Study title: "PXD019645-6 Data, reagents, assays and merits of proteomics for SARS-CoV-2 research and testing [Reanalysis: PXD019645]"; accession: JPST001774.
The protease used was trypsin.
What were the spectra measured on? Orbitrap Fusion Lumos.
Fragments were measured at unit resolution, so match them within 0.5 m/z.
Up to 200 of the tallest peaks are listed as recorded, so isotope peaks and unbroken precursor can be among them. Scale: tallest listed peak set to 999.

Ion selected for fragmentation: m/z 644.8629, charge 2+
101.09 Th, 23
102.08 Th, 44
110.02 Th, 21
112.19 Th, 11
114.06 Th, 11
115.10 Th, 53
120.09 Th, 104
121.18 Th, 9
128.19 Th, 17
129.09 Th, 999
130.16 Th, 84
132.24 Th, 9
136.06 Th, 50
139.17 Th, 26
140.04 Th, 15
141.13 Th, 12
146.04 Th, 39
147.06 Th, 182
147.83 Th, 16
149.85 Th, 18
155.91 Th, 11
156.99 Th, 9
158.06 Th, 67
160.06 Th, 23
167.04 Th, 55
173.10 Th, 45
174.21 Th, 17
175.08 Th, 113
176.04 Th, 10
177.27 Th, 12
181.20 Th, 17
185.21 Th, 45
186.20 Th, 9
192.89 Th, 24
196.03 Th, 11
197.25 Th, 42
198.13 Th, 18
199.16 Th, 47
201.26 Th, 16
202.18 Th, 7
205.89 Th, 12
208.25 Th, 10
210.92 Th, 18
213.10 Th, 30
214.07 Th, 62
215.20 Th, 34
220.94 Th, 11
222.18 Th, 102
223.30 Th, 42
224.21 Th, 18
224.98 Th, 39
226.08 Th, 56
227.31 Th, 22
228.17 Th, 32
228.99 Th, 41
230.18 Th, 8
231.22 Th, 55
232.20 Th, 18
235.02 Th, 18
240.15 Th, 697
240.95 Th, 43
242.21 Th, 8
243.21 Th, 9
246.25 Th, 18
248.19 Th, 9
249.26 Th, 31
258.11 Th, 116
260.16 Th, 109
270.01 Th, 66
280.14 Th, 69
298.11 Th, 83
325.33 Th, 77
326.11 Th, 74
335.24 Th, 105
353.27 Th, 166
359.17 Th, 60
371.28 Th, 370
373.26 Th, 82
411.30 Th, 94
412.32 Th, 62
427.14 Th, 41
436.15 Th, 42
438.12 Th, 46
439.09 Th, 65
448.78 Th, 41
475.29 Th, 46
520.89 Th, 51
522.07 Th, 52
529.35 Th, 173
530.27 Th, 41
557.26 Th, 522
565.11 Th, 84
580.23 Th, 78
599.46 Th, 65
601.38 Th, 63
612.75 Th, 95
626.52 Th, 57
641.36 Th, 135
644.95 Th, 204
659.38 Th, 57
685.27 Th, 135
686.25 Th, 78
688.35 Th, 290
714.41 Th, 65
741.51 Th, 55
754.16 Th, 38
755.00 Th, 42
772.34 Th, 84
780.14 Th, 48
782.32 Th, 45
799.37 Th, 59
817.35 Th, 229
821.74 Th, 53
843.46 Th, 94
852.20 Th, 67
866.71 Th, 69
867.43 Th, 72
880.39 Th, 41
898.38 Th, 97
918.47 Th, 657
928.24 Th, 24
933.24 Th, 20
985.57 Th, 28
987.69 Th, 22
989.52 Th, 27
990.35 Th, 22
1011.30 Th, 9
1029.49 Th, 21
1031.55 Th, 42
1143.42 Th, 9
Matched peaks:
* 129.09 = y1-H2O
* 240.15 = b2-H2O
* 918.47 = y8
* 557.26 = y5
* 371.28 = b3
* 688.35 = y6
* 817.35 = y7
* 147.06 = y1
* 353.27 = b3-H2O
* 258.11 = b2
* 260.16 = y2
* 898.38 = b8-H2O
* 373.26 = y3
* 601.38 = b5
* 799.37 = y7-H2O
* 102.08 = a1
* 1031.55 = y9
* 1029.49 = b9
Top candidate: EKITEMPSIIK [secure, 99%]
PTMs: none; Elemental formula: C57H101N13O18S; Theoretical neutral mass: 1287.7108 Da; Error: +0.3 ppm; Intensity explained: 48%; Bond coverage: 8 of 10; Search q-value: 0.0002